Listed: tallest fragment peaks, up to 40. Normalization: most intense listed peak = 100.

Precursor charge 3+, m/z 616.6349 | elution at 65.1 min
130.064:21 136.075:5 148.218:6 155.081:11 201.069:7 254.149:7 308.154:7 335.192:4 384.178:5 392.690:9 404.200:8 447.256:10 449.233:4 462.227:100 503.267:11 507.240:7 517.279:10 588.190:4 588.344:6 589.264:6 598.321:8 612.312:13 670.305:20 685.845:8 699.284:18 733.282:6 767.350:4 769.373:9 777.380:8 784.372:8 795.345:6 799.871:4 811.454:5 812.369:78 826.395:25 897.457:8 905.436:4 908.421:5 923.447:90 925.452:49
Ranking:
* GANHGFDLIPGVYGDSTK (confidence 90%)
Elemental formula: C82H122N22O27 | Theoretical neutral mass: 1846.8850 Da | Explained intensity: 74% | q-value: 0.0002 | Observed mass: 1846.883 Da | Order not fixed by the main ion series: G1-D7, G14-D15, S16-K18
Ions assigned:
130.064 21 unknown
136.075 5 imm(Y)
148.218 6 unknown
155.081 11 int(PG)
201.069 7 unknown
254.149 7 int(PGV)
308.154 7 unknown
335.192 4 y3
384.178 5 unknown
392.690 9 unknown
404.200 8 unknown
447.256 10 unknown
449.233 4 unknown
462.227 100 y9 2+
503.267 11 unknown
507.240 7 y5
517.279 10 unknown
588.190 4 unknown
588.344 6 unknown
589.264 6 int(PGVYGD)
598.321 8 unknown
612.312 13 unknown
670.305 20 y6
685.845 8 unknown
699.284 18 b7
733.282 6 unknown
767.350 4 unknown
769.373 9 y7
777.380 8 unknown
784.372 8 a8
795.345 6 b8-NH3
799.871 4 unknown
811.454 5 unknown
812.369 78 b8
826.395 25 y8
897.457 8 a9
905.436 4 y9-H2O
908.421 5 b9-NH3
923.447 90 y9
925.452 49 b9

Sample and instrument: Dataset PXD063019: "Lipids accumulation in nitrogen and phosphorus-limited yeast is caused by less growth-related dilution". Species listed for the study: Yarrowia lipolytica and Rhodotorula toruloides. Sample details: strain: IFO0880; material: cells; method: label-free data-dependent acquisition, Orbitrap Fusion Lumos. Proteolysis was carried out with trypsin. Method used for fragmentation: HCD.